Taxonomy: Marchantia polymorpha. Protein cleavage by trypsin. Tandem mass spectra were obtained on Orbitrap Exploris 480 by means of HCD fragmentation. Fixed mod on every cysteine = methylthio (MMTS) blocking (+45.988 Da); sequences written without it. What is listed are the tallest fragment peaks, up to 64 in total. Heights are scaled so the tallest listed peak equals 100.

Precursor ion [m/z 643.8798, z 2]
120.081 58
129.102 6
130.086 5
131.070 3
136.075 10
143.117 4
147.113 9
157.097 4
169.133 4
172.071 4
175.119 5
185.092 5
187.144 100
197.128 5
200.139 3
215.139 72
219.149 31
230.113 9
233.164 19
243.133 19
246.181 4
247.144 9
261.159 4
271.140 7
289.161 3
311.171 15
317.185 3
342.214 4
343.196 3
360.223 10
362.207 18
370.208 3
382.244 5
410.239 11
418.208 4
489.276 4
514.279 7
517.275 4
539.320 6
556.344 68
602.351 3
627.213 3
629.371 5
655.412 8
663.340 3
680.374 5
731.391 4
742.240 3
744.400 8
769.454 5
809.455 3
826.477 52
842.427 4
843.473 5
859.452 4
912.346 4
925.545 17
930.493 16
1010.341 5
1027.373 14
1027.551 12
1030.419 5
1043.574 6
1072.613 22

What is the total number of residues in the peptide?
12 residues.

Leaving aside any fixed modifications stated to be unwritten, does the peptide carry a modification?
No modification to report.

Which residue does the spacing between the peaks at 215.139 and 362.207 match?
Spacing 147.068 -> phenylalanine (F), residue mass 147.068.

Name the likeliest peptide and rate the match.
1) TIFVGNVPVNVK, very likely, 90%

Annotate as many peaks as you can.
- y1, 147.113
- y2, 246.181
- y3, 360.223
- y5, 556.344
- y6, 655.412
- y7, 769.454
- y8, 826.477
- y9, 925.545
- y10, 1072.613
- b2, 215.139
- b3, 362.207
- y1-H2O, 129.102
- y1-NH3, 130.086
- y3-H2O, 342.214
- y3-NH3, 343.196
- y5-NH3, 539.320
- y8-NH3, 809.455
- b2-H2O, 197.128
- a2, 187.144
- int VG, 157.097
- int GN, 172.071
- int FV-CO, 219.149
- int IF-CO, 233.164
- int FV, 247.144
- int IF, 261.159
- int VGN, 271.140
- int NVP, 311.171
- int VGNV, 370.208
- int NVPV, 410.239
- int FVGN, 418.208
- Imm-F, 120.081
Likely also present: IELAQELDQVK, 2+, precursor 643.35. Ions: b2 243.133, y5 602.351, y6 731.391, y7 859.452, y8 930.493, y9 1043.574